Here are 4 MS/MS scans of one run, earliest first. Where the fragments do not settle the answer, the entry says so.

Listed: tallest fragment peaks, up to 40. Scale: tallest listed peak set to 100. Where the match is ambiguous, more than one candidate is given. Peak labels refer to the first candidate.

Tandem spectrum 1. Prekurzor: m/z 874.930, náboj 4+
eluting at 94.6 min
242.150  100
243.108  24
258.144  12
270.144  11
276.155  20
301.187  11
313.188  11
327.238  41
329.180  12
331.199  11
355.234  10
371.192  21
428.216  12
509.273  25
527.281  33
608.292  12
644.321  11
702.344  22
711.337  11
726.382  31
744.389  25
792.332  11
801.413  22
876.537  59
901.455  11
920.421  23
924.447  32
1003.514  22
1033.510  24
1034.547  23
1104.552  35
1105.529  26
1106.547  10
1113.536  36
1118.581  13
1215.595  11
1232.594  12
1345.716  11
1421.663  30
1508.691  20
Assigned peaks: y2 +EK (276.155), y6 (792.332), y7 +K (920.421), y8 +I (1033.510), y9 +A (1104.552), y10 +Q (1232.594), y19^2+ (1113.536), b3 +LAG (242.150), b4 +I (355.234), b7 +ENQ (726.382), y2-H2O (258.144), y10-NH3 (1215.595), y10-NH3^2+ (608.292), a4 (327.238), internal-IQA (313.188), internal-QSL (329.180), internal-EQI (371.192)
Call: LAGIENQSLDQTPQSHSSEQIQAIKEEEEEK via the M+1 peak
Match probability: 90%
Calculated monoisotopic mass: 3494.6649 Da; Bonds covered: 10 of 30; Protein: cGMP-inhibited 3',5'-cyclic phosphodiesterase 3A (PDE3A, Q14432); Location: 1096-1126

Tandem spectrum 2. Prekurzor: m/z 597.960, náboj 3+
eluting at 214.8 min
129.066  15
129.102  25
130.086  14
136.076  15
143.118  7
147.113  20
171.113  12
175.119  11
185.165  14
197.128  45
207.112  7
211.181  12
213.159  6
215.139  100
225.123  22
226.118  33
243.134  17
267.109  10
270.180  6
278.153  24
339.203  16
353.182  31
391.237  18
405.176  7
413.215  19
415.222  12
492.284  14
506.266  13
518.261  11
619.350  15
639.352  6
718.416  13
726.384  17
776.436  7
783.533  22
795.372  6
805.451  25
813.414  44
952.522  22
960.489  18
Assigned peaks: y1 +K (147.113), y2 +M (278.153), y3 +L (391.237), y4 +T (492.284), y5 +F (639.352), y6 +S (726.384), y7 +S (813.414), y8 +F (960.489), b2 +EI (243.134), y1-H2O (129.102), y1-NH3 (130.086), b2-H2O (225.123), b3-H2O (353.182), a2 (215.139)
Call: EIQAQN[Deamidated]FFSSFTLMK
Match probability: 50%
Alternative assignments: EIQAQ[Deamidated]NFFSSFTLMK (40%)
Protein: N-acetyl-D-glucosamine kinase (NAGK, Q9UJ70); Location: 292-306

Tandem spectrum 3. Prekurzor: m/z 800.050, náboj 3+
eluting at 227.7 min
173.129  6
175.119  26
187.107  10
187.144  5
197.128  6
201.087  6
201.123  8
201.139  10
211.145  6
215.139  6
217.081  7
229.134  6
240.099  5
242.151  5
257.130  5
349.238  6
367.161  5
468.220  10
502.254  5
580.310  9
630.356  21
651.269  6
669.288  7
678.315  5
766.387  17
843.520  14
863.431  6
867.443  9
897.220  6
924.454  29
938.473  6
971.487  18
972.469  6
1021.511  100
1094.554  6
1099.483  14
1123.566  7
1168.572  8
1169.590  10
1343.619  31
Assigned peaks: y1 +R (175.119), y4 +YLE (580.310), y5 +W (766.387), y6 +T (867.443), y7 +G (924.454), y8 +P (1021.511), y9 +F (1168.572), y8-H2O^2+ (502.254), b11-H2O (1099.483), a2 (187.107), internal-SL-CO (173.129), internal-SL (201.123), internal-DT (217.081), internal-PPGD (367.161)
Call: VN[Deamidated]FSPPGDTNSLFPGTWYLER
Match probability: 55%
Alternative assignments: VNFSPPGDTN[Deamidated]SLFPGTWYLER (30%)
Protein: Hydroxymethylglutaryl-CoA synthase, mitochondrial (HMGCS2, P54868); Location: 474-494

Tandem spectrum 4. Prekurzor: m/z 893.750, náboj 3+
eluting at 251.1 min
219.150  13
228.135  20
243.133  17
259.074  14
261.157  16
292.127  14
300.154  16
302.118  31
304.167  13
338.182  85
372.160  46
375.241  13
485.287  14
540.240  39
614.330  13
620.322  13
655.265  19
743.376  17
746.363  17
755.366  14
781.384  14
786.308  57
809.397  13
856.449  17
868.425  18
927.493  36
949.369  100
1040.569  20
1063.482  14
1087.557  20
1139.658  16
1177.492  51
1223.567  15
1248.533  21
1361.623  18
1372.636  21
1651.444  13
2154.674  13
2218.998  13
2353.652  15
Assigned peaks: y2 +YR (338.182), y4 +SD (540.240), y5 +D (655.265), y6 +M (786.308), y7 +Y (949.369), y9 +DI (1177.492), y10 +A (1248.533), y11 +L (1361.623), b3 +VFG (304.167), a2 (219.150), internal-LE (243.133), internal-LAD (300.154)
Call: VFGVLEDC[Carbamidomethyl]SPTLLADIYMDSDYR
Match probability: 90%
Calculated monoisotopic mass: 2678.2244 Da; Bonds covered: 9 of 22; Protein: Phosphatidylcholine transfer protein (PCTP, Q9UKL6); Location: 56-78

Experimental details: Sample from Homo sapiens. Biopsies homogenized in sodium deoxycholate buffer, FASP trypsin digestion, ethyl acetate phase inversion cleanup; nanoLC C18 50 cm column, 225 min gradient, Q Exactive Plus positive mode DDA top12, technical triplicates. Conditions of this sample: material: colon mucosa biopsy (sigmoid); clinical group: healthy control; method: nanoLC C18, Q Exactive Plus, positive DDA, label-free. Peptides were generated by digestion with trypsin. Ions fragmented via HCD.